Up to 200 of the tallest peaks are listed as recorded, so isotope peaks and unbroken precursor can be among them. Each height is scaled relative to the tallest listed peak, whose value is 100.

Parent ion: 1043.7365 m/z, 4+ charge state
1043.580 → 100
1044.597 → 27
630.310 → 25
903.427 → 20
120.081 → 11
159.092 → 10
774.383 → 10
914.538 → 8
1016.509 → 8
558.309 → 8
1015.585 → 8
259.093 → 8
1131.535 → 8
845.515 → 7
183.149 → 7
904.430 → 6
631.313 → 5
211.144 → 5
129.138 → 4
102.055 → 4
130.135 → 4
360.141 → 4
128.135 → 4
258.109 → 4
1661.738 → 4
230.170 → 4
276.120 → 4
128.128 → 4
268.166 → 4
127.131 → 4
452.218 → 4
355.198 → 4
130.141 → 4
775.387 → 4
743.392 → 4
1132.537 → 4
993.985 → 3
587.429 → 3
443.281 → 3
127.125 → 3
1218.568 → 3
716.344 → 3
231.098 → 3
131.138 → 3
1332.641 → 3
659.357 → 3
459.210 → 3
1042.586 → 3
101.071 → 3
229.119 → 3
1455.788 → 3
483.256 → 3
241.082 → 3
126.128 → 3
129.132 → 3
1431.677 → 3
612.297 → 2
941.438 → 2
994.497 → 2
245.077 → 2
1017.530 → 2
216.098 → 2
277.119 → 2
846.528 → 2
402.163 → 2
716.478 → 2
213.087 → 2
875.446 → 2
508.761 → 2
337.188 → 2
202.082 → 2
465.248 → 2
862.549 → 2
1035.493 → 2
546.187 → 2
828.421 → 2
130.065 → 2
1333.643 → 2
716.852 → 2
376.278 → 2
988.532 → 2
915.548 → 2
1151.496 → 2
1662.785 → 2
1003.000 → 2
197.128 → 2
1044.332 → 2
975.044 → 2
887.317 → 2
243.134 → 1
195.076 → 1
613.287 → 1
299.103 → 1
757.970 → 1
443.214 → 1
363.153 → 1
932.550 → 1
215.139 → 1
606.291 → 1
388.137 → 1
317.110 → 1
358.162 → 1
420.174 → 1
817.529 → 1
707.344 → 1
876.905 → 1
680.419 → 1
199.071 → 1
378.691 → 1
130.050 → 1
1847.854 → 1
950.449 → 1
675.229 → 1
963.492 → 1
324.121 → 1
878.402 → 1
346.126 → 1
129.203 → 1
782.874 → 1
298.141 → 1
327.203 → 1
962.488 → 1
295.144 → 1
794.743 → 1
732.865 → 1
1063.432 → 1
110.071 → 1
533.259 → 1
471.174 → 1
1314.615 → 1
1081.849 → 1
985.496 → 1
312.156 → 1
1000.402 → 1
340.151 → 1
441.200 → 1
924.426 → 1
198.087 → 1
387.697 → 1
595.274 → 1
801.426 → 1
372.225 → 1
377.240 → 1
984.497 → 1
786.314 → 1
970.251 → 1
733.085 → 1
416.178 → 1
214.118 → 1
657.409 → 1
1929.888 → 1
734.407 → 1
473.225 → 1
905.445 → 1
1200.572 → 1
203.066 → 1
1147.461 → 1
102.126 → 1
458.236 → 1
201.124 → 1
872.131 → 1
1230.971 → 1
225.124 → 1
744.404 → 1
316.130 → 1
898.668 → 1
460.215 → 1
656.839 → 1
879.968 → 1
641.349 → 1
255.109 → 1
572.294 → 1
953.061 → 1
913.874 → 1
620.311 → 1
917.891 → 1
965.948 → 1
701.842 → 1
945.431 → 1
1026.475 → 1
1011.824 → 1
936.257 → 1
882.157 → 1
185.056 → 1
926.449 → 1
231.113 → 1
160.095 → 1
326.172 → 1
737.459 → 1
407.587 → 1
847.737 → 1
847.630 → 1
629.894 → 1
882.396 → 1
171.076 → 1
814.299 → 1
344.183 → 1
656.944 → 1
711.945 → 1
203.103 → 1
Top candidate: (tmt)-GGVDTDELDSNVDDWEEETIEFFVTEEVIPLGSQE (very likely, 90%)
PTMs: a TMT 6/10/11-plex tag on the N-terminus
Matched intensity: 48%
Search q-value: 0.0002
Protein: Eukaryotic translation initiation factor 3 subunit B (Eif3b, Q4G061)
Protein positions: 763-797
Organism: Rattus norvegicus
Order not fixed by the main ion series: G1-V3, N11-V12, W15-V28, Q34-E35
Matched peaks: 630.310 (y6); 903.427 (b7); 120.081 (immonium F); 159.092 (immonium W); 774.383 (b6); 1016.509 (b8); 558.309 (b4); 259.093 (y2-17); 1131.535 (b9); 183.149 (int(IP-28)); 904.430 (b7 isotope); 631.313 (y6 isotope); 211.144 (int(IP)); 129.138 (reporter ion); 102.055 (immonium E); 130.135 (reporter ion); 360.141 (int(EET)); 128.135 (reporter ion); 258.109 (y2-18); 1661.738 (b14); 230.170 (cleaved tag); 276.120 (y2); 128.128 (reporter ion); 268.166 (int(PLG)); 127.131 (reporter ion); 355.198 (int(PLGS)); 130.141 (reporter ion); 775.387 (b6 isotope); 743.392 (y7); 1132.537 (b9 isotope); 443.281 (b3); 127.125 (reporter ion); 1218.568 (b10); 231.098 (int(ET)); 131.138 (reporter ion); 659.357 (b5); 459.210 (int(TDEL)); 101.071 (immonium Q); 229.119 (int(LD)); 483.256 (int(PLGSQ)); 126.128 (reporter ion); 129.132 (reporter ion); 1431.677 (b12); 612.297 (y6-18); 245.077 (int(DE)); 216.098 (int(SQ)); 277.119 (int(EF)); 402.163 (y4-18); 213.087 (int(ET-18)); 202.082 (int(SN)); 546.187 (int(DDWE)); 197.128 (int(TI-18)); 243.134 (int(EL)); 613.287 (y6-17); 363.153 (y3); 215.139 (int(TI)); 388.137 (int(EEE)); 317.110 (int(DSN)); 358.162 (int(DEL)); 420.174 (y4); 130.050 (y1-18); 346.126 (y3-17); 295.144 (int(FF)); 533.259 (y5); 1314.615 (b11-18); 340.151 (int(DEL-18)); 198.087 (int(SQ-18)); 416.178 (int(DSNV)); 214.118 (int(NV)); 473.225 (int(EETI)); 1200.572 (b10-18); 203.066 (int(DS)); 201.124 (int(VT)); 225.124 (int(EL-18)); 316.130 (int(WE)); 460.215 (int(TDEL) isotope); 641.349 (b5-18); 185.056 (int(DS-18)); 160.095 (immonium W isotope); 326.172 (int(ETI-18)); 344.183 (int(ETI)); 203.103 (int(ET-28))

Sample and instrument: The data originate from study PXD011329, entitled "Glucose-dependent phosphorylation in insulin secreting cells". organism=Rattus norvegicus. Proteolysis was carried out with trypsin. The peptides were measured on LTQ Orbitrap Elite.